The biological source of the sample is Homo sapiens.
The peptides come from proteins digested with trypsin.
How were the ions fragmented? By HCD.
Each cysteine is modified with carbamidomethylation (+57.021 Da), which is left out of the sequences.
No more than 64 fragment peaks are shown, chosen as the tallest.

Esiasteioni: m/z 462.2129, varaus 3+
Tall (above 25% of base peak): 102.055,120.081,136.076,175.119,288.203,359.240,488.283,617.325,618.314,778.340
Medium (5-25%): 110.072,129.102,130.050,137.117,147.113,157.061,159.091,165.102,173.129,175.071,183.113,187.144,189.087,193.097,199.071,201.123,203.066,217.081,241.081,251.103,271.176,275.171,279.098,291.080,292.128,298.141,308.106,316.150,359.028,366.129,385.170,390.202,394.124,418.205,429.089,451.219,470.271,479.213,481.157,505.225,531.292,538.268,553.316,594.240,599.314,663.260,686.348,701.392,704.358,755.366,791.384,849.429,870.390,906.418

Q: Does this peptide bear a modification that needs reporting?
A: No, none to report.

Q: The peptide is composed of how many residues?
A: It has 12 residues.

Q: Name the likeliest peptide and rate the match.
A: LSDYDSSEEAIR [very high, 99%]

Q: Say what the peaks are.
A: 102.055 [immonium E]; 136.076 [immonium Y]; 157.061 [internal-SS-H2O]; 173.129 [a2]; 175.071 [internal-SS]; 175.119 [y1]; 183.113 [b2-H2O]; 189.087 [internal-SE-CO]; 199.071 [internal-SE-H2O]; 201.123 [b2]; 203.066 [internal-SD]; 217.081 [internal-SE]; 251.103 [internal-DY-CO]; 271.176 [y2-NH3]; 279.098 [internal-DY]; 288.203 [y2]; 298.141 [b3-H2O]; 316.150 [b3]; 359.240 [y3]; 366.129 [internal-SDY]; 394.124 [internal-DYD]; 451.219 [a4]; 470.271 [y4-H2O]; 479.213 [b4]; 481.157 [internal-SDYD]; 488.283 [y4]; 594.240 [b5]; 599.314 [y5-H2O]; 617.325 [y5]; 663.260 [b6-H2O]; 686.348 [y6-H2O]; 704.358 [y6]; 791.384 [y7]; 906.418 [y8]

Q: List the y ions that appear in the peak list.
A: y1, y2, y3, y4, y5, y6, y7 and y8.